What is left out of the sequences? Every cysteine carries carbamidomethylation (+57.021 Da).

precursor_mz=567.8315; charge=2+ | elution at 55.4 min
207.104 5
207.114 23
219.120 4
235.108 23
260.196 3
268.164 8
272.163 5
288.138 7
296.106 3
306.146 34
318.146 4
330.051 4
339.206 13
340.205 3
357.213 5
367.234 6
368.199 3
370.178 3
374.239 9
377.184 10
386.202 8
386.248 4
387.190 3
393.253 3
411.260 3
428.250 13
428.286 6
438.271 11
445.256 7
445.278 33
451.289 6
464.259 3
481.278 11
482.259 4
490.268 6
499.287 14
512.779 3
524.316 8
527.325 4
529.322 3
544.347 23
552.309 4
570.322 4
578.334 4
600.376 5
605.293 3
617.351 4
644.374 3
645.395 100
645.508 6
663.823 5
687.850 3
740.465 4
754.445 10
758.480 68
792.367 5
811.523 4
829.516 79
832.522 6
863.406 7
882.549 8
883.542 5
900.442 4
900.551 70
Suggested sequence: SFAALTVANLK, firm, 99%
PTMs: none
Error: +3.5 ppm
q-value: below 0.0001
Measured neutral mass: 1133.648 Da
Residues the ladder does not order: L10-K11
Fragment ions: y2 (260.196), y3 (374.239), y4 (445.278), y5 (544.347), y6 (645.395), y7 (758.480), y8 (829.516), y9 (900.551), y10²⁺ (524.316), b2 (235.108), b3 (306.146), b4 (377.184), b5 (490.268), y3-NH3 (357.213), y4-NH3 (428.250), y5-NH3 (527.325), y7-H2O (740.465), y9-H2O (882.549), b3-H2O (288.138), a2 (207.114), int. TVA (272.163), int. TVAN (386.202)

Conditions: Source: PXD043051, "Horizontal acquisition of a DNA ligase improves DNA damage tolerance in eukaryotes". Sample species: Adineta vaga. The sample: material: whole animal soluble protein extract. Enzyme used for proteolysis: trypsin. Acquisition was done on timsTOF Pro.